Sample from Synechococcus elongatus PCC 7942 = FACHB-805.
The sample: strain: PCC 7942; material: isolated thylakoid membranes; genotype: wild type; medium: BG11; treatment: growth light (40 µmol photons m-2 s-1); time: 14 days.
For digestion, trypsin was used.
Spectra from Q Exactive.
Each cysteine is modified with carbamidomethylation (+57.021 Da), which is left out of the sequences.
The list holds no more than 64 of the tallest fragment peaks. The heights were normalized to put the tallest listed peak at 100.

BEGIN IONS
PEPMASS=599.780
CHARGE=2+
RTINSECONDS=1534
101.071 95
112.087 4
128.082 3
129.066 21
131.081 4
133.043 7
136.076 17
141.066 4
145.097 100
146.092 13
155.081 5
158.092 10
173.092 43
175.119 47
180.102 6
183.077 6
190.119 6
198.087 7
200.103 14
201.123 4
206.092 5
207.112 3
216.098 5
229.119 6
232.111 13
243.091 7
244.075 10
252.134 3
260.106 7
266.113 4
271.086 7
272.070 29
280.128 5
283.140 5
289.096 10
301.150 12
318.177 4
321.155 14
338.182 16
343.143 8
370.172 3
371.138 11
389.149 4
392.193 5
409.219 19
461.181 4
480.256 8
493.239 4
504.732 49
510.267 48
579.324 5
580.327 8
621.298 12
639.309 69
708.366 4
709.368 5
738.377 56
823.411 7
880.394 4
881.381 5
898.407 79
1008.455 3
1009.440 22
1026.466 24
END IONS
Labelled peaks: 175.119 (y1), 338.182 (y2), 409.219 (y3), 510.267 (y4), 639.309 (y5), 738.377 (y6), 898.407 (y7), 1026.466 (y8), 173.092 (b2), 301.150 (b3), 461.181 (b4), 158.092 (y1-NH3), 321.155 (y2-NH3), 392.193 (y3-NH3), 493.239 (y4-NH3), 621.298 (y5-H2O), 880.394 (y7-H2O), 881.381 (y7-NH3), 1008.455 (y8-H2O), 1009.440 (y8-NH3), 504.732 (y8-H2O^2), 155.081 (b2-H2O), 283.140 (b3-H2O), 145.097 (a2), 200.103 (int(AQ)), 201.123 (int(VE-CO)), 229.119 (int(VE)), 232.111 (int(CV-CO)), 260.106 (int(CV)), 289.096 (int(QC)), 371.138 (int(CVE-H2O)), 389.149 (int(CVE)), 101.071 (Imm-Q), 112.087 (Imm-R-NH3), 133.043 (Imm-C(cam)), 136.076 (Imm-Y)
Putative peptide: TAQCVETAYR (99%)
PTMs: only the fixed ones; Elemental formula: C49H79N15O18S; Share of listed intensity explained: 81%; Bonds covered: 8 of 9; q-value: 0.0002; Neutral mass: 1197.545 Da